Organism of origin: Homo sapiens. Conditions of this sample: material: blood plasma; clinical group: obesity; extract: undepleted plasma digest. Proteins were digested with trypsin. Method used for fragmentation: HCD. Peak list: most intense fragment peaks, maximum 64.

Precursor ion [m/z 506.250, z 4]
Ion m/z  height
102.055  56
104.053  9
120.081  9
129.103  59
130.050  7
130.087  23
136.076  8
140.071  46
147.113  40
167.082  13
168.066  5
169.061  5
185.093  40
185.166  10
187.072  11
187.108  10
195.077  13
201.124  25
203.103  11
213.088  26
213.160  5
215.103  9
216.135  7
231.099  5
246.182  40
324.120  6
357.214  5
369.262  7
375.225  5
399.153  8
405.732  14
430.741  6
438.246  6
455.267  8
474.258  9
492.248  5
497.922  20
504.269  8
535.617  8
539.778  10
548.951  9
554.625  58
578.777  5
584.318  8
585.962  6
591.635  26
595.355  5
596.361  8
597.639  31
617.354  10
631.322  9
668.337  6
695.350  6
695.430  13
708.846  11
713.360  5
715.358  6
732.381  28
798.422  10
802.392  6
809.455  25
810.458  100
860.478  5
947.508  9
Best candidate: ETEGLRQ(+0.98)EMSKDLEEVK (confidence 85%) or ETEGLRQEMSKDLEEVK selected as M+1 (confidence 10%)
Deamidation and a 13C precursor both add about 1 Da.
Modifications: deamidation on Q7; Chemical formula: C83H140N22O34S; Calculated monoisotopic mass: 2020.9623 Da; Bond coverage: 10 of 16; From protein: Apolipoprotein A-I (APOA1, P02647); Protein positions: 102-118; Organism: Homo sapiens; Measured neutral mass: 2020.971 Da; Stretches of unproven order: E1-T2, E3-E8
Fragment annotation, assuming the first:
- a1, 102.06
- immonium M, 104.05
- y1-H2O, 129.10
- y1-NH3, 130.09
- y1, 147.11
- a2, 203.10
- b2-H2O, 213.09
- b2, 231.10
- y2, 246.18
- y3-H2O, 357.21
- y3, 375.23
- b4-H2O, 399.15
- y7 2+, 430.74
- y8 2+, 474.26
- y4, 504.27
- y9 2+, 539.78
- y5, 617.35
- b6-H2O, 668.34
- y6-NH3, 715.36
- y6, 732.38
- y7, 860.48
- y8, 947.51